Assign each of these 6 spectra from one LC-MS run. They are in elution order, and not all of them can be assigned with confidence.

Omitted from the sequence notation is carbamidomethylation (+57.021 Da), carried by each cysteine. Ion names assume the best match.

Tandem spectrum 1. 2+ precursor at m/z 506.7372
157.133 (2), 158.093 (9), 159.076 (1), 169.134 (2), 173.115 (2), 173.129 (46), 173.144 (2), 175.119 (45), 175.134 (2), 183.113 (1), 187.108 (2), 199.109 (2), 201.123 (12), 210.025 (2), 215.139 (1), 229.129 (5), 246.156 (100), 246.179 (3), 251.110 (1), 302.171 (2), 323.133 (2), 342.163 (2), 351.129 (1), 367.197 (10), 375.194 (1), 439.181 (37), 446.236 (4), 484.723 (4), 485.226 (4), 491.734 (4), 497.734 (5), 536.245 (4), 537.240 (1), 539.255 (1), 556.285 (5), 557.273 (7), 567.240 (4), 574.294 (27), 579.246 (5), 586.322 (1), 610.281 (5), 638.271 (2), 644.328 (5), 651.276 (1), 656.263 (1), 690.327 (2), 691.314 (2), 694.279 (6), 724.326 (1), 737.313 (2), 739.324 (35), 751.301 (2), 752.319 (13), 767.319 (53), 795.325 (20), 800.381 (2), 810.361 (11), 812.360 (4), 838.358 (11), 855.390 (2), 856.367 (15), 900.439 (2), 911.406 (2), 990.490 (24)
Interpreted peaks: y1 +R at 175.119, y2 +A at 246.156, y3 +E at 375.194, y4 +A at 446.236, y5 +Q at 574.294, y7 +ME[Cation:Na] at 856.367, b3 +RME[Cation:Na] at 439.181, b4 +Q at 567.240, b5 +A at 638.271, b6 +E at 767.319, b7 +A at 838.358, y1-NH3 at 158.093, y2-NH3 at 229.129, y5-H2O at 556.285, y5-NH3 at 557.273, a7 at 810.361, prec-H2O++ at 497.734, internal-E[Cation:Na]QA at 351.129
Candidate: RMEQAEAR with a sodium ion in place of a proton (+21.982 Da) (unlocalised)
Posterior probability: 55%
Alternative assignments: RMQEAEAR with a sodium ion in place of a proton (+21.982 Da); the site is not settled 15%; other 30%
The order of two neighbouring residues is in doubt.

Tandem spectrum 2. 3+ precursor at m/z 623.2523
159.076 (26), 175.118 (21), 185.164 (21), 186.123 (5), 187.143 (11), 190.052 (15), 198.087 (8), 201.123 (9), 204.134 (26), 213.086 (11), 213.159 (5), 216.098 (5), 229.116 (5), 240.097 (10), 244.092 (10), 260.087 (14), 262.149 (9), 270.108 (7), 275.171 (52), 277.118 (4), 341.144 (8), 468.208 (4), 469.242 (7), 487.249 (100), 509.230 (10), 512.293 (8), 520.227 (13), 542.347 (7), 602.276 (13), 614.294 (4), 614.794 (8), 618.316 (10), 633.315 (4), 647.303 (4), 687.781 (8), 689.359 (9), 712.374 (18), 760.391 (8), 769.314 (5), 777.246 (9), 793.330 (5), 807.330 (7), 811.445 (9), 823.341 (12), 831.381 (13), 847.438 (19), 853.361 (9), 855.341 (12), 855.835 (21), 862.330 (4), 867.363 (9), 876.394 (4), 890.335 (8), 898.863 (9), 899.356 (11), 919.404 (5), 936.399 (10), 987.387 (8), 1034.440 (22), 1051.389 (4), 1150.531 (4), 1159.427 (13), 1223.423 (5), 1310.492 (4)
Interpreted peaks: no ion series assigned
Candidate: unassigned

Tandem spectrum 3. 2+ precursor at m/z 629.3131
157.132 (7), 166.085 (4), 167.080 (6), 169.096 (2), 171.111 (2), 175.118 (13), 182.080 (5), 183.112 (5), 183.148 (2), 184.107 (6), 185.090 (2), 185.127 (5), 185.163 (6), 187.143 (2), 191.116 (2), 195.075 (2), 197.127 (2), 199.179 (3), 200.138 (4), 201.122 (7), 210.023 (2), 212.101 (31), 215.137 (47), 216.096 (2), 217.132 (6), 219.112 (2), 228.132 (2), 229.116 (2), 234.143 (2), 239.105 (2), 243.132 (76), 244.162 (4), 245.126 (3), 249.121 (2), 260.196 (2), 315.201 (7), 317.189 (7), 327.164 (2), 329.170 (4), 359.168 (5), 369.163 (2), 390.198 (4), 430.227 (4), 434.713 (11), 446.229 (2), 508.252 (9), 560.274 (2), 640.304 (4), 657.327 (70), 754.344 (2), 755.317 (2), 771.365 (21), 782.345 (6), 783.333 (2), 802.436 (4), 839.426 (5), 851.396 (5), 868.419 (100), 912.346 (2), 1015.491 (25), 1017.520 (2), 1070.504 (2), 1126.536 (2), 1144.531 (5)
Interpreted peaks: y1 +R at 175.118, y4 +E[Methyl]GA at 446.229, y5 +N at 560.274, y6 +P at 657.327, y6++ at 329.170, y7 +N at 771.365, y8 +P at 868.419, y8++ at 434.713, y9 +F at 1015.491, y9++ at 508.252, y10 +E at 1144.531, b2 +IE at 243.132, b3 +F at 390.198, y6-NH3 at 640.304, y7-NH3 at 754.344, y8-NH3 at 851.396, a2 at 215.137, internal-PN-CO at 184.107, internal-PN at 212.101, internal-FP-CO at 217.132, internal-FP at 245.126, internal-FPN at 359.168
Candidate: IEFPNPNE[Methyl]GAR
Posterior probability: 45%
Alternative assignments: other 55%

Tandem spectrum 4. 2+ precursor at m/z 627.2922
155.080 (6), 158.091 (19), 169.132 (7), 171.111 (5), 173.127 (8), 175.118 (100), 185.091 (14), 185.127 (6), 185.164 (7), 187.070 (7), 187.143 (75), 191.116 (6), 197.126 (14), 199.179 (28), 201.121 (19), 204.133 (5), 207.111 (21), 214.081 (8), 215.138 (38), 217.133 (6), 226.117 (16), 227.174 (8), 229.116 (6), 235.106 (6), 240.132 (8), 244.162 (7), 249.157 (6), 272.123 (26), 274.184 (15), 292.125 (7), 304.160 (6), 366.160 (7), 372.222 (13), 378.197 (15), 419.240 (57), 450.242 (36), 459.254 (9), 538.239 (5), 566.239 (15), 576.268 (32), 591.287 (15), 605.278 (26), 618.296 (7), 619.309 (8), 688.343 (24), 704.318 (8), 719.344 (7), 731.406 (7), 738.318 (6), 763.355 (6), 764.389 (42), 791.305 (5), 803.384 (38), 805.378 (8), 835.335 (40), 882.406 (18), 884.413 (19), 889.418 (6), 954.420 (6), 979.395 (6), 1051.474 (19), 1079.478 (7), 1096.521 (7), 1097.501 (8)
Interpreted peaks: y1 +R at 175.118, y3 +MI at 419.240, y5 +GD at 591.287, y6 +P at 688.343, b2 +TL at 215.138, b3 +E[Cation:Na] at 366.160, b5 +AE at 566.239, b8 +PGD at 835.335, y1-NH3 at 158.091, b2-H2O at 197.126, a2 at 187.143, internal-PG at 155.080
Candidate: TLEAEPGDMIR plus a sodium ion in place of a proton (+21.982 Da), site not determined
Posterior probability: 90%

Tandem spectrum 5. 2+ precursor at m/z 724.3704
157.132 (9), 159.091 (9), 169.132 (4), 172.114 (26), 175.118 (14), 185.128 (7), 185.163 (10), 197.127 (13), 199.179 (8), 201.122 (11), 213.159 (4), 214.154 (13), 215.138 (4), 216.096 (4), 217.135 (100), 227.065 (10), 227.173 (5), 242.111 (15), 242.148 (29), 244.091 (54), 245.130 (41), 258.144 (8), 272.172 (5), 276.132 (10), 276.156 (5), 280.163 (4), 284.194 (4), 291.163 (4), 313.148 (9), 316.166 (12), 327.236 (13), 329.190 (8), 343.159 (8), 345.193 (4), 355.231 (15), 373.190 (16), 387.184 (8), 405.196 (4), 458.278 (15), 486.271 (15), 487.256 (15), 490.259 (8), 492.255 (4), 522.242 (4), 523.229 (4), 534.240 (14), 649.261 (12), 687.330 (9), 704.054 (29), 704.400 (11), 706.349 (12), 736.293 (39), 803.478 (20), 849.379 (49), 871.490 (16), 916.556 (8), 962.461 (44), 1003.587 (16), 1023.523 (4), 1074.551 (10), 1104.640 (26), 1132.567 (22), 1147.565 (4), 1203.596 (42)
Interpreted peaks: no ion series assigned
Candidate: none found

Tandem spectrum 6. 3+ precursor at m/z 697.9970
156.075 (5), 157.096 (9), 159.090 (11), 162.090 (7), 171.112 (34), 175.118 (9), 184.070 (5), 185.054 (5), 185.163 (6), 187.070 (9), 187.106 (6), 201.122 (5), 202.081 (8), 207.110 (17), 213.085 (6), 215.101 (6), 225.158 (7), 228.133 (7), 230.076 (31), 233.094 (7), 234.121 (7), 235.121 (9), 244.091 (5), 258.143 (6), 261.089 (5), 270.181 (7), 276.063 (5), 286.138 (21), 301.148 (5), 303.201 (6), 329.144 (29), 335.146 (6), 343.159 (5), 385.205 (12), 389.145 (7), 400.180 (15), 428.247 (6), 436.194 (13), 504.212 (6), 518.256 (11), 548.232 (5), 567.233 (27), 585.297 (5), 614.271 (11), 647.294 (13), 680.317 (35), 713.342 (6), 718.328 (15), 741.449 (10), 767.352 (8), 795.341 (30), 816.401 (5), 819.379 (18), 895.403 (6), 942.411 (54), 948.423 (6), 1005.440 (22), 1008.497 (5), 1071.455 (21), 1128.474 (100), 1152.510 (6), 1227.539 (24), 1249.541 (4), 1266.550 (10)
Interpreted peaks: no ion series assigned
Candidate: unidentified

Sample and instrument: Proteolysis: trypsin. Instrument: Q Exactive, HCD.